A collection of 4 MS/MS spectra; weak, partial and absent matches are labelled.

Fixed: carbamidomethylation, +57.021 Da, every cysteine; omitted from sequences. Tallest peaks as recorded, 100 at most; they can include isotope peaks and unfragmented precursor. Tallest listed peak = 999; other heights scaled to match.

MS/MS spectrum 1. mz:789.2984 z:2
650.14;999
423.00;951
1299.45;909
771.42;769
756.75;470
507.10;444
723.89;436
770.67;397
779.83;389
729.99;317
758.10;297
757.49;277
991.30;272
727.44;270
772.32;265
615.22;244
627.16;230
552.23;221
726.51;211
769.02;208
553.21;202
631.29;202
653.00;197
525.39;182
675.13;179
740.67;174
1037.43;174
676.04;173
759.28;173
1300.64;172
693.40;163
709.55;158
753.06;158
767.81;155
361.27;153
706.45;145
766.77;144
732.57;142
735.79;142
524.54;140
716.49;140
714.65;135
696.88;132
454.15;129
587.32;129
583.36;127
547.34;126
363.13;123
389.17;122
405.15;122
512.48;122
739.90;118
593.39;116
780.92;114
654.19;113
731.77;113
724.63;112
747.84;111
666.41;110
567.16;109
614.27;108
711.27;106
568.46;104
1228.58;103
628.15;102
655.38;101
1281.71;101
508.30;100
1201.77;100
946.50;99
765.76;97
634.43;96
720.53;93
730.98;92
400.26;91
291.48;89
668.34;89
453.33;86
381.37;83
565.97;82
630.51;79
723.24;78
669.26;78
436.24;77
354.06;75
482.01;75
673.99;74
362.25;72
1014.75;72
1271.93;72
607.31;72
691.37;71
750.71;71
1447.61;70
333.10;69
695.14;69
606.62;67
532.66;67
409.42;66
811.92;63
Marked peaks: no ion series assigned
Plausible peptides: unknown

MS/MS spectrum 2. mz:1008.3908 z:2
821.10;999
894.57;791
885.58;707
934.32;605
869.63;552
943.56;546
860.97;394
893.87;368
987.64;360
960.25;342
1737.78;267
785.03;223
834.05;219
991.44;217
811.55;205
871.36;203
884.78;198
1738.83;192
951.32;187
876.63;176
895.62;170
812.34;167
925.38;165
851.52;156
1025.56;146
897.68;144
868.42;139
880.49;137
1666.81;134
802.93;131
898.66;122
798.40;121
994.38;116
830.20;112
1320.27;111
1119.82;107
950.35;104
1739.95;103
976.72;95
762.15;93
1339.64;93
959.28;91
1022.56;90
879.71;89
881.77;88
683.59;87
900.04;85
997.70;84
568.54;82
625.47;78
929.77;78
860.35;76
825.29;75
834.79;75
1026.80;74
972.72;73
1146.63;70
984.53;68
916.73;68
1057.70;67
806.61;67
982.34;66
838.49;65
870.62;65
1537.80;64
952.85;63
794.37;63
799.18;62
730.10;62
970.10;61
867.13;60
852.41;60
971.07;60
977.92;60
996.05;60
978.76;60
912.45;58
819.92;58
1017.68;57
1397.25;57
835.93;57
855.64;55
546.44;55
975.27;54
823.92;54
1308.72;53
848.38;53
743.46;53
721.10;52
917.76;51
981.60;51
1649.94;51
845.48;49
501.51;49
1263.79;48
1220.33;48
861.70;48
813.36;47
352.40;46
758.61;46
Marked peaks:
991.44 y8
951.32 y16(2+)
352.40 b3
568.54 b5
683.59 b6
798.40 b7
897.68 b8
1025.56 b9
1537.80 b13
1666.81 b14
834.05 b14(2+)
1737.78 b15
869.63 b15(2+)
785.03 b14-H3PO4(2+)
893.87 b16-H3PO4(2+)
1738.83 b15 M+1
Plausible peptides: {"DHVSEDDVQS(ph)DTEEAFI": 0.90, "DHVSEDDVQSDT(ph)EEAFI": 0.10}

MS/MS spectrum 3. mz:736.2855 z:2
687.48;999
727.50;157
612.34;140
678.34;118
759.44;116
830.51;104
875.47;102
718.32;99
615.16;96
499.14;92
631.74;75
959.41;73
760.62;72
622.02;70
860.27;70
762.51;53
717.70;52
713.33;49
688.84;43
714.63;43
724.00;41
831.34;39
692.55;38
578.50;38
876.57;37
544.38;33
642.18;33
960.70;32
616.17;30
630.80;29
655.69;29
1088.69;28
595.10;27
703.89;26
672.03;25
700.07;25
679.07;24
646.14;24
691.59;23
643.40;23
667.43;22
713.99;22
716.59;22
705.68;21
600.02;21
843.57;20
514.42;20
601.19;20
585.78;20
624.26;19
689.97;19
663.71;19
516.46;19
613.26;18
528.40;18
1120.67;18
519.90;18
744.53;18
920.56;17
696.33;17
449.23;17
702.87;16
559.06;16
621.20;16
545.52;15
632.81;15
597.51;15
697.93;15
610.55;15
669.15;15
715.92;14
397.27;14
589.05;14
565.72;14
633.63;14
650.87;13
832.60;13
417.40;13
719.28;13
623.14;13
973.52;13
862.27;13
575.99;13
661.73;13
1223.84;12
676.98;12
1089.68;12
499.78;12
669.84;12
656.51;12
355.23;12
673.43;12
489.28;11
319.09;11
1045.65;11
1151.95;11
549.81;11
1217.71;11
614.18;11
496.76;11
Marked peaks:
499.14 y4
612.34 y5
759.44 y6
830.51 y7
959.41 y8
642.18 b5
713.33 b6
860.27 b7
544.38 b5-H3PO4
615.16 b6-H3PO4
762.51 b7-H3PO4
875.47 b8-H3PO4
687.48 precursor-H3PO4(2+)
727.50 precursor-H2O(2+)
545.52 b5-H3PO4 M+1
613.26 y5 M+1
616.17 b6-H3PO4 M+1
760.62 y6 M+1
831.34 y7 M+1
876.57 b8-H3PO4 M+1
Plausible peptides: {"S(ph)DTEEAFIDEVH": 0.80, "SDT(ph)EEAFIDEVH": 0.20}

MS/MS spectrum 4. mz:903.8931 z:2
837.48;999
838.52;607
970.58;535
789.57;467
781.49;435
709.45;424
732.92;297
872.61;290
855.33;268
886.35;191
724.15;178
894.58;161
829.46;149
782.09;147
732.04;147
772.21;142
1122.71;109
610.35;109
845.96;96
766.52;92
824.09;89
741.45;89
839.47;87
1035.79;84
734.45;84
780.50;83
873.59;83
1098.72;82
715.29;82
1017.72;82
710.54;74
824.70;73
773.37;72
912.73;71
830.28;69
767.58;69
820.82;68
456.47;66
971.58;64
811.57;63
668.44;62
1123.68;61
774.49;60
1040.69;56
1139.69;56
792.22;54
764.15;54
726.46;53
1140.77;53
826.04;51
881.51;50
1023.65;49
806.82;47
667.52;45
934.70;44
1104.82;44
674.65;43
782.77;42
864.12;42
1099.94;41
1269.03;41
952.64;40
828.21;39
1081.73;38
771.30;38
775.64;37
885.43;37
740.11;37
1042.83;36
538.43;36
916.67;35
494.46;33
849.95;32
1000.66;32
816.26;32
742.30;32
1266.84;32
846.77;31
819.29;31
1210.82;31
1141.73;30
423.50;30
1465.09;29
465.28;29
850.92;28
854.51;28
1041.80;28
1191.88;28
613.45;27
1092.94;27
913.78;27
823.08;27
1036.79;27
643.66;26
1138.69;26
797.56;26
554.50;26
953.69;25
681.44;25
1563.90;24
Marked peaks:
772.21 y7
970.58 y9
1098.72 y10
610.35 b5
709.45 b6
837.48 b7
934.70 b8
1035.79 b9
1122.71 b10
1266.84 b12
674.65 y7-H3PO4
872.61 y9-H3PO4
1000.66 y10-H3PO4
916.67 b8-H2O
1017.72 b9-H2O
789.57 b15-H3PO4(2+)
681.44 a6
782.09 y14(2+) or b14(2+)
710.54 b6 M+1
773.37 y7 M+1
838.52 b7 M+1
971.58 y9 M+1
1036.79 b9 M+1
1123.68 b10 M+1
Plausible peptides: {"DEVHEVQPTSSGS(ph)EIL": 0.45, "DEVHEVQPTSS(ph)GSEIL": 0.40, "DEVHEVQPTS(ph)SGSEIL": 0.10}

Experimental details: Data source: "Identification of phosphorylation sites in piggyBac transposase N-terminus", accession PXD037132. Taxon: Homo sapiens. Measurements were performed with LTQ Orbitrap Velos as the instrument. Low-resolution MS/MS; allow 0.5 m/z on fragment masses.